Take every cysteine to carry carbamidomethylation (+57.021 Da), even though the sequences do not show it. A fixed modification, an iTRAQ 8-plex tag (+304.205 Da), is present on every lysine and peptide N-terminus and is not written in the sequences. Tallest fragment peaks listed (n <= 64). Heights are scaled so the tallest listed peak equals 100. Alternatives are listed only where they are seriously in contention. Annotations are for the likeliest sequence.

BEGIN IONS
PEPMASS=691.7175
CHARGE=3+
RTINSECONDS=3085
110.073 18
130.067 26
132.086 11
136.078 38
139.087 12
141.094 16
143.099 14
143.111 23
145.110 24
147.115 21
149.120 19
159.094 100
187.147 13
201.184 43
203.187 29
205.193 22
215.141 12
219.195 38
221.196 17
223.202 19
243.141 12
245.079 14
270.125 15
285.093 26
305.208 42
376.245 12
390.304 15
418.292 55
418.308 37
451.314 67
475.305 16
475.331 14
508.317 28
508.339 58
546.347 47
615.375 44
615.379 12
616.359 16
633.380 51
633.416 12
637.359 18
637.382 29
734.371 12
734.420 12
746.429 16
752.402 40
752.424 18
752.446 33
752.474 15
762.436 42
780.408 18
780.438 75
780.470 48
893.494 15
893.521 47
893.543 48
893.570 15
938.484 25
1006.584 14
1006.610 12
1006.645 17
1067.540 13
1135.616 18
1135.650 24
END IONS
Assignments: y1 at 451.31, y2 at 508.34, y3 at 637.38, y4 at 752.40, y5 at 938.48, y6 at 1067.54, b1 at 418.29, b2 at 546.35, b3 at 633.38, b4 at 780.47, b5 at 893.54, b6 at 1006.61, b7 at 1135.65, b3-H2O at 615.38, b3-NH3 at 616.36, b4-H2O at 762.44, a1 at 390.30, immonium W at 159.09, intact tag at 305.21
Best candidate: IQSFILEWDEGK [high]
Modified residues: only the fixed ones
Elemental formula: C82[13C]14H149N21[15N]2O27
Backbone bonds with an ion: 11 of 11
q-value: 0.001
Protein: Fibronectin type-III domain-containing protein (FNDC3A, A0ABI7Z4H6)
Measured neutral mass: 2072.131 Da
Stretches of unproven order: none

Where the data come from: The sample under study is from Felis catus. Conditions of this sample: time: 7 days post-infection. The digest was prepared with trypsin. Spectra from TripleTOF 5600.